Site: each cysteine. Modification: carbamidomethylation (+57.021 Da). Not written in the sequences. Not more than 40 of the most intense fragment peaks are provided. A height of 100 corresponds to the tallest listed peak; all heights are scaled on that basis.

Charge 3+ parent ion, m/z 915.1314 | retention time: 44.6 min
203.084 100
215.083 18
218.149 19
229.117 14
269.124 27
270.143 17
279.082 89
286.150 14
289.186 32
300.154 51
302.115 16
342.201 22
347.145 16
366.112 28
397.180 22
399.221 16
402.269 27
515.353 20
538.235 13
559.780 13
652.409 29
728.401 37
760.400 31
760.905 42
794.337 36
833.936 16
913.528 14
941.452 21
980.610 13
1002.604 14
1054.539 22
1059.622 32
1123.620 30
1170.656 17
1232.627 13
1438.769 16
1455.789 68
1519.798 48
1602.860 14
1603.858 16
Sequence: M[+15.9949]MSSLLDLAVFPGNQGGPLM[+15.9949]HIIAAK
P(correct): 0.45
Lower-ranked matches: MM[+15.9949]SSLLDLAVFPGNQGGPLM[+15.9949]HIIAAK, 0.45
The doubt is over which residue is modified.
Taxon: Flavobacterium johnsoniae
Fragment ions, taking the likeliest candidate: y2 at 218.149, y3 at 289.186, y4 at 402.269, y5 at 515.353, y6 at 652.409, y11 at 1123.620, y15 at 1519.798, y15++ at 760.400, y16++ at 833.936, b2 at 279.082, b3 at 366.112, b7 at 794.337, y10-CH4SO at 1002.604, y11-CH4SO at 1059.622, y15-CH4SO at 1455.789, y15-CH4SO++ at 728.401, y16-CH4SO at 1602.860, b2-CH4SO at 215.083, b3-CH4SO at 302.115, PGN internal at 269.124, DLA internal at 300.154, LLD internal at 342.201, PGNQ internal at 397.180, DLAV internal at 399.221, y15++ M+1 at 760.905, y16-CH4SO M+1 at 1603.858

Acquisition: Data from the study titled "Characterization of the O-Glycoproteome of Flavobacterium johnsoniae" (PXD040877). Sample origin: Flavobacterium johnsoniae UW101. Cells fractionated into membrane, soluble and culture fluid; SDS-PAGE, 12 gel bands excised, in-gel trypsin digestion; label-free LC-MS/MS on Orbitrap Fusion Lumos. For digestion, trypsin was used. Measurements were performed with Orbitrap Fusion Lumos as the instrument.